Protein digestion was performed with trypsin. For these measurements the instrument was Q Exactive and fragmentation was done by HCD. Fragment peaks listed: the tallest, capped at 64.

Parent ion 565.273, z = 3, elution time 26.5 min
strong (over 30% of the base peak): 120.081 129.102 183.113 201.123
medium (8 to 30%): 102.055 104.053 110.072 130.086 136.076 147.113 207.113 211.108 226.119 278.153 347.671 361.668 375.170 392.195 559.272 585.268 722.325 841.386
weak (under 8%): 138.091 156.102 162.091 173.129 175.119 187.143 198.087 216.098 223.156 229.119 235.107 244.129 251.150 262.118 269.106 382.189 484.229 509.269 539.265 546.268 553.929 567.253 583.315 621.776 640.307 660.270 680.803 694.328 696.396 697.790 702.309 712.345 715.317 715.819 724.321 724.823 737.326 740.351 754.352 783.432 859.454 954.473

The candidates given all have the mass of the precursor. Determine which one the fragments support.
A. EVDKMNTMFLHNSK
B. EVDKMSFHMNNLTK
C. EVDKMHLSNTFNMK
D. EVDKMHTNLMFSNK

Option C, EVDKMHLSNTFNMK. Matched b and y fragment ions: 3 for A, 3 for B, 11 for C and 6 for D.

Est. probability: 0.99
Fragment annotation: 102.055: a1, 104.053: imm. M, 110.072: imm. H, 120.081: imm. F, 129.102: y1-H2O, 130.086: y1-NH3, 147.113: y1, 198.087: internal NT-H2O, 201.123: a2, 211.108: b2-H2O, 216.098: internal NT, 223.156: internal HL-CO, 229.119: b2, 244.129: internal DK, 251.150: internal HL, 262.118: internal FN, 269.106: internal MH, 278.153: y2, 361.668: b6-H2O++, 375.170: y3-NH3, 382.189: internal MHL, 392.195: y3, 539.265: y4, 546.268: y9++, 559.272: precursor-H2O+++, 585.268: b5-H2O, 640.307: y5, 712.345: a6, 722.325: b6-H2O, 724.823: y12-NH3++, 737.326: y6-NH3, 740.351: b6, 754.352: y6, 841.386: y7, 954.473: y8